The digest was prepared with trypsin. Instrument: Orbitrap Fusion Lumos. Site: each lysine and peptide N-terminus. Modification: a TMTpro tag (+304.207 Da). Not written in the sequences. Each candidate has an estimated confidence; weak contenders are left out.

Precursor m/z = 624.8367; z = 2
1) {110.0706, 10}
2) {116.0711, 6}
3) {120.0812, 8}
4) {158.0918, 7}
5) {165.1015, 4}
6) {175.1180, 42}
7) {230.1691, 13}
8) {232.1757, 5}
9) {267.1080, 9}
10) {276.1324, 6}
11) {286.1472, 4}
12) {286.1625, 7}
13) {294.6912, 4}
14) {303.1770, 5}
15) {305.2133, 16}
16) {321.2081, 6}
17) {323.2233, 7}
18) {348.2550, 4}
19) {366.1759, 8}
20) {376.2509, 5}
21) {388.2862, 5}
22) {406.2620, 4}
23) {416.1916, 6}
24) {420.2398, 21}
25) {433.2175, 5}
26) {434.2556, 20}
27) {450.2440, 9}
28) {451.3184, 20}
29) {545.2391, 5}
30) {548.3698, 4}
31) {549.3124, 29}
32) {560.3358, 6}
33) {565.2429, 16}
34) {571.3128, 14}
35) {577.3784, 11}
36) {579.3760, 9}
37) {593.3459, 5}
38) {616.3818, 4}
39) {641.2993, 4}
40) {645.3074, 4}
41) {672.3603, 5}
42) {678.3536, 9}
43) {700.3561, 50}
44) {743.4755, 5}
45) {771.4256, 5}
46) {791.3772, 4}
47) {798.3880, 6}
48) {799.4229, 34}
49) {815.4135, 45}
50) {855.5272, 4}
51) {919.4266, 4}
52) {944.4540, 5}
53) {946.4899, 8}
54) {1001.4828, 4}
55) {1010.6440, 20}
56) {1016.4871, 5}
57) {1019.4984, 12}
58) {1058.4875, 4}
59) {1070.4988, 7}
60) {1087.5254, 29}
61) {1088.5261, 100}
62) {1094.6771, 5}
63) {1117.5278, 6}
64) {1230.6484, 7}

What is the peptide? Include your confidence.
EHEVFQR
Match confidence: 99%

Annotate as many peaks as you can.
110.0706,immonium H
120.0812,immonium F
158.0918,y(1)-NH3
175.1180,y(1)
267.1080,internal HE
276.1324,internal FQ
286.1472,y(2)-NH3
303.1770,y(2)
305.2133,cleaved tag
366.1759,internal HEV
406.2620,a(1)
433.2175,y(3)-NH3
434.2556,b(1)
450.2440,y(3)
549.3124,y(4)
571.3128,b(2)
672.3603,a(3)
678.3536,y(5)
700.3561,b(3)
771.4256,a(4)
798.3880,y(6)-NH3
799.4229,b(4)
815.4135,y(6)
946.4899,b(5)

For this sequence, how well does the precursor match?
Expected m/z 624.8364; deviation +0.4 ppm.

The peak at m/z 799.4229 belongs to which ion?
It is b(4) at m/z 799.4229: the first 4 residues (EHEV), charge 1+.

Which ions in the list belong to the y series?
y1, y2, y3, y4, y5 and y6.